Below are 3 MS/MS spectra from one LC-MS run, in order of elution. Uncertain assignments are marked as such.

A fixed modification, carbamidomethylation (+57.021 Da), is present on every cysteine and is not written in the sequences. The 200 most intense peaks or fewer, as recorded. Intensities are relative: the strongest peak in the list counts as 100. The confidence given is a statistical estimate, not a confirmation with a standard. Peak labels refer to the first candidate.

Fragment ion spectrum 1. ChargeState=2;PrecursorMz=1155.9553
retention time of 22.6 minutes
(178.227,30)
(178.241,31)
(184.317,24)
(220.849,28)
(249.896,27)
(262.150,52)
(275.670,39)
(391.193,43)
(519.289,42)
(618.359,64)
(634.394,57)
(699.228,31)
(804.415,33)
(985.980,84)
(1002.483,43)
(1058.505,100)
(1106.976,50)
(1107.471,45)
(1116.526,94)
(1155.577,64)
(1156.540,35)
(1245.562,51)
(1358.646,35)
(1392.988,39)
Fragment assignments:
y2 +SR: 262.150
y3 +E: 391.193
y4 +K: 519.289
y5 +V: 618.359
y7 +AD: 804.415
y9-H3PO4: 1002.483
y10-H3PO4: 1116.526
y11-H3PO4: 1245.562
y12-H3PO4: 1358.646
p-H3PO4^2+: 1106.976
p-H3PO4^2+ iso1: 1107.471
Match: VS[Phospho]EEDQSLENS[Phospho]EADVKESR (confidence 0.55); VSEEDQS[Phospho]LENS[Phospho]EADVKESR (confidence 0.40)
From protein: ATP-binding cassette sub-family A member 2 (Abca2, P41234)

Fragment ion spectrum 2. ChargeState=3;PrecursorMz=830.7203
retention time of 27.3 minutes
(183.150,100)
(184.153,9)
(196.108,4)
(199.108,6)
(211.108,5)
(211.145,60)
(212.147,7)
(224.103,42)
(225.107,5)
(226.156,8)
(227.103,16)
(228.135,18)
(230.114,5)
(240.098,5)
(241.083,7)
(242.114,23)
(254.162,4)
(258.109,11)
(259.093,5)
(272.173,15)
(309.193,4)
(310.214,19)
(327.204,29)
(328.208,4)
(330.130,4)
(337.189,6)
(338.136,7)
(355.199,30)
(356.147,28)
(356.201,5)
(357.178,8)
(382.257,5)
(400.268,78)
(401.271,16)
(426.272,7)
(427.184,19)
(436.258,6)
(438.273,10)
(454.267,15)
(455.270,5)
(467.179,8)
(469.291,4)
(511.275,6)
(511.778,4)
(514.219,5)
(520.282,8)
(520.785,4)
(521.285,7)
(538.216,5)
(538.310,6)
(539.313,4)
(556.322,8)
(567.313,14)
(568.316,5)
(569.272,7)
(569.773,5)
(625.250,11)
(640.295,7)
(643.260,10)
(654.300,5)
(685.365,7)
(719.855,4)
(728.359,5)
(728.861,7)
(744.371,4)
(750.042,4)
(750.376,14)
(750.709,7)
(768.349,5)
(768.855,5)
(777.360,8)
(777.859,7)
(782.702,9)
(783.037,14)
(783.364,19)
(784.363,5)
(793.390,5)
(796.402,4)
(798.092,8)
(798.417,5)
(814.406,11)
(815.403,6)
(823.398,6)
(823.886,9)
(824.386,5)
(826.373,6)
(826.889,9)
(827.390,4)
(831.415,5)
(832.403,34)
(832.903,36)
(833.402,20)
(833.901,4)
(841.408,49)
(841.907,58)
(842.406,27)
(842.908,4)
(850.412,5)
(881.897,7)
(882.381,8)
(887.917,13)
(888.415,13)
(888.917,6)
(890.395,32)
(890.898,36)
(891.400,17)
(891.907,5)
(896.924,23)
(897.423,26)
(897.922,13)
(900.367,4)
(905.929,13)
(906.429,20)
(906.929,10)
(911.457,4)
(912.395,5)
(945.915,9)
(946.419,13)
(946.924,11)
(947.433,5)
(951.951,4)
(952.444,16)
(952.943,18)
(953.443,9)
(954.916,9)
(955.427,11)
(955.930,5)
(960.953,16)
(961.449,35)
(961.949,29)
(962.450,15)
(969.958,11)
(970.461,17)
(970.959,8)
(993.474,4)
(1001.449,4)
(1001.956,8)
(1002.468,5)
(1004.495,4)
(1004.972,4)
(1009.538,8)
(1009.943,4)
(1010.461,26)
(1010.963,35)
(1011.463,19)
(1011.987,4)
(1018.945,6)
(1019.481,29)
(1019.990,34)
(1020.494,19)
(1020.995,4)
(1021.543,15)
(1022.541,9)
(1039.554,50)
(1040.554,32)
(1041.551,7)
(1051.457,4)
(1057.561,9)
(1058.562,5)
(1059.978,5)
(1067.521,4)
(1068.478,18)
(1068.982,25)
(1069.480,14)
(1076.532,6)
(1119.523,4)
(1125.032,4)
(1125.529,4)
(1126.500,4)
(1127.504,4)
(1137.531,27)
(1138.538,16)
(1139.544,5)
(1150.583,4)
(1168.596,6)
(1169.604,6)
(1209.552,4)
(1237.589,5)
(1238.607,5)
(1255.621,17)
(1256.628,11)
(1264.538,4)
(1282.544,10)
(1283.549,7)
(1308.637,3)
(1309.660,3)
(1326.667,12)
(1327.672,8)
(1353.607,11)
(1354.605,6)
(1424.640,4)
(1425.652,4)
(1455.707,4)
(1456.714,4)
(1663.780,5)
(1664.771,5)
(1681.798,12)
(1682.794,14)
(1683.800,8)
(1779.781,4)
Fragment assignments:
y3 +PRK: 400.268
y5 +SS[Phospho]: 654.300
y7 +EE: 912.395
y9^2+ +PK: 569.272
y12 +ASE: 1424.640
y13^2+ +E: 777.360
y15 +PE: 1779.781
y15^2+: 890.395
y16^2+ +E: 954.916
y17^2+ +Q: 1018.945
y18^2+ +V: 1068.478
y19^2+ +I: 1125.032
y20^3+ +P: 782.702
b3 +GSP: 242.114
b4 +I: 355.199
b5 +V: 454.267
b11: 1137.531
b13 +SE: 1353.607
y3-H2O: 382.257
y4-H3PO4: 469.291
y5-H3PO4: 556.322
y6-H3PO4: 685.365
y7-H3PO4: 814.406
y9-H3PO4: 1039.554
y9-H3PO4^2+: 520.282
y10-H3PO4: 1168.596
y11-H3PO4: 1255.621
y12-H3PO4: 1326.667
y13-H3PO4: 1455.707
y13-H3PO4^2+: 728.359
y13-H2O^2+: 768.349
y15-H3PO4: 1681.798
y15-H3PO4^2+: 841.408
y15-NH3^2+: 881.897
y16-H3PO4^2+: 905.929
y16-H2O^2+: 945.915
y16-NH3^2+: 946.419
y17-H3PO4^2+: 969.958
y17-H2O^2+: 1009.943
y18-H3PO4^2+: 1019.481
y18-NH3^2+: 1059.978
b3-H2O: 224.103
b4-H2O: 337.189
b5-H2O: 436.258
b11-H2O: 1119.523
a4: 327.204
a5: 426.272
PIV internal: 310.214
EEA internal: 330.130
EPE-H2O internal: 338.136
EPE internal: 356.147
VQE internal: 357.178
PEEA internal: 427.184
PIVQ internal: 438.273
PEEAS internal: 514.219
PIVQE internal: 567.313
PEEASE internal: 643.260
b3-H2O iso1: 225.107
a4 iso1: 328.208
b4 iso1: 356.201
y3 iso1: 401.271
b5 iso1: 455.270
y9-H3PO4^2+ iso1: 520.785
PIVQE internal iso1: 568.316
y9^2+ iso1: 569.773
y13-H3PO4^2+ iso1: 728.861
y13-H2O^2+ iso1: 768.855
y13^2+ iso1: 777.859
y20^3+ iso1: 783.037
y7-H3PO4 iso1: 815.403
y15-H3PO4^2+ iso1: 841.907
y15-H3PO4^2+ iso2: 842.406
y15-H3PO4^2+ iso3: 842.908
y15^2+ iso1: 890.898
y15^2+ iso2: 891.400
y15^2+ iso3: 891.907
y16-H3PO4^2+ iso1: 906.429
y16-H3PO4^2+ iso2: 906.929
y16-NH3^2+ iso1: 946.924
y16-NH3^2+ iso2: 947.433
y16^2+ iso1: 955.427
y16^2+ iso2: 955.930
y17-H3PO4^2+ iso1: 970.461
y17-H3PO4^2+ iso2: 970.959
y18-H3PO4^2+ iso1: 1019.990
y18-H3PO4^2+ iso2: 1020.494
y18-H3PO4^2+ iso3: 1020.995
y9-H3PO4 iso1: 1040.554
y9-H3PO4 iso2: 1041.551
y18^2+ iso1: 1068.982
y18^2+ iso2: 1069.480
y19^2+ iso1: 1125.529
b11 iso1: 1138.538
b11 iso2: 1139.544
y10-H3PO4 iso1: 1169.604
y11-H3PO4 iso1: 1256.628
y12-H3PO4 iso1: 1327.672
b13 iso1: 1354.605
y12 iso1: 1425.652
y13-H3PO4 iso1: 1456.714
y15-H3PO4 iso1: 1682.794
y15-H3PO4 iso2: 1683.800
Match: GSPIVQEPEEASEPKEESS[Phospho]PRK (confidence 0.95); GSPIVQEPEEASEPKEES[Phospho]SPRK (confidence 0.05)
Molecular formula: C101H165N28O43P
Intensity explained: 56%
From protein: Ankyrin-2 (Ank2, Q8C8R3)
Residues whose order the peaks leave open: G1-S2, P8-E9, S12-E13, P14-K15, S18-S19, P20-K22

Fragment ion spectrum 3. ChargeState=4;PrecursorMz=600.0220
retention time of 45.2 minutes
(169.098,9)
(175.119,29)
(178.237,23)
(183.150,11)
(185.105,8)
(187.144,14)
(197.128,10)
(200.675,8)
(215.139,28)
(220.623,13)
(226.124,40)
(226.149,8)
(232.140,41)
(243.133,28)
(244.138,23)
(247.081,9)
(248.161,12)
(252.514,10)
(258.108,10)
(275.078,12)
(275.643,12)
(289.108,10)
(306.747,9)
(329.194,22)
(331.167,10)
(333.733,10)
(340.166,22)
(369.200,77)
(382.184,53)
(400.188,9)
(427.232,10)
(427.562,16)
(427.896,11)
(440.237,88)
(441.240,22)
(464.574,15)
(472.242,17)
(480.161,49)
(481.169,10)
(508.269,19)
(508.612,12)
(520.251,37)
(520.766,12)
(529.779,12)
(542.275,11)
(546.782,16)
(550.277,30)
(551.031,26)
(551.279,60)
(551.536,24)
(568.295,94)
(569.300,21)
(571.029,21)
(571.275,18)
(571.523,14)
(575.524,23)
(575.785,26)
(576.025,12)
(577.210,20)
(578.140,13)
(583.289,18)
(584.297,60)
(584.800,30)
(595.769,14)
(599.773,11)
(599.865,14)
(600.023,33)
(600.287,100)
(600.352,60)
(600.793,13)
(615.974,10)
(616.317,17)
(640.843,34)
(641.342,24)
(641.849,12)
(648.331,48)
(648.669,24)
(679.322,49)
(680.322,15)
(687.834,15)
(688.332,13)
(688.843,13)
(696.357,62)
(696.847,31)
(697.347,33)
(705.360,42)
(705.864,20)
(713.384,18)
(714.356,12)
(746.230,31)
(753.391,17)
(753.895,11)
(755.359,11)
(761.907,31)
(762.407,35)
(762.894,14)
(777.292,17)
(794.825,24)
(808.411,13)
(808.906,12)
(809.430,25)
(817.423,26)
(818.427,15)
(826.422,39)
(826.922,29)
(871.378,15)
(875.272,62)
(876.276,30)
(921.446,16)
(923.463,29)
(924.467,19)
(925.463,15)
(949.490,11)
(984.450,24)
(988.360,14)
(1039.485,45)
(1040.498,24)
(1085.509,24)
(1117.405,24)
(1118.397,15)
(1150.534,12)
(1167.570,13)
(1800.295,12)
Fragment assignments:
y1 +R: 175.119
y2 +G: 232.140
y3 +H: 369.200
y3^2+: 185.105
y4 +A: 440.237
y4^2+: 220.623
y5 +Q: 568.295
y6 +Q: 696.357
y7 +L: 809.430
y9 +DD: 1039.485
y9^2+: 520.251
y10 +K: 1167.570
y10^2+: 584.297
y11^2+ +L: 640.843
y11^3+: 427.562
y12^2+ +E: 705.360
y13^2+ +L: 761.907
y13^3+: 508.269
y14^2+ +E: 826.422
y14^3+: 551.279
b4: 578.140
b6 +PA: 746.230
b7 +E: 875.272
b8 +L: 988.360
b9 +E: 1117.405
b13^2+: 794.825
y6-NH3: 679.322
y6-NH3^2+: 340.166
y10-NH3^2+: 575.785
y12-NH3^2+: 696.847
y13-NH3^2+: 753.391
y14-H2O^2+: 817.423
b4-H3PO4: 480.161
b5-H3PO4: 577.210
b5-H3PO4^2+: 289.108
b7-H3PO4: 777.292
p-H3PO4^4+: 575.524
p-NH3^4+: 595.769
p^4+: 600.023
PA internal: 169.098
EL-CO internal: 215.139
EL internal: 243.133
LKDD internal: 472.242
y11^3+ iso1: 427.896
y4 iso1: 441.240
y5 iso1: 569.300
y10^2+ iso1: 584.800
y11^2+ iso1: 641.342
y11^2+ iso2: 641.849
y6-NH3 iso1: 680.322
y12-NH3^2+ iso1: 697.347
y12^2+ iso1: 705.864
y13-NH3^2+ iso1: 753.895
y13^2+ iso1: 762.407
y14^2+ iso1: 826.922
b7 iso1: 876.276
Match: RS[Phospho]S[Phospho]SPAELELKDDLQQAHGR (confidence 0.35); RS[Phospho]SS[Phospho]PAELELKDDLQQAHGR (confidence 0.35); RSS[Phospho]S[Phospho]PAELELKDDLQQAHGR (confidence 0.30)
From protein: Ral GTPase-activating protein subunit alpha-2 (Ralgapa2, A3KGS3)

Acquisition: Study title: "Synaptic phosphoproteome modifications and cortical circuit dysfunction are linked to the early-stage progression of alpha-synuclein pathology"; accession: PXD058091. Taxon: Mus musculus. Sample conditions: strain: C57; material: sensorimotor cortex homogenate; treatment: monomeric alpha-synuclein (control); time: 3 months post-injection; extract: phosphopeptide enrichment (PolyMAC). The peptides result from digestion with trypsin. The peptide ions were fragmented by HCD; the mass spectrometer was Orbitrap Fusion Lumos.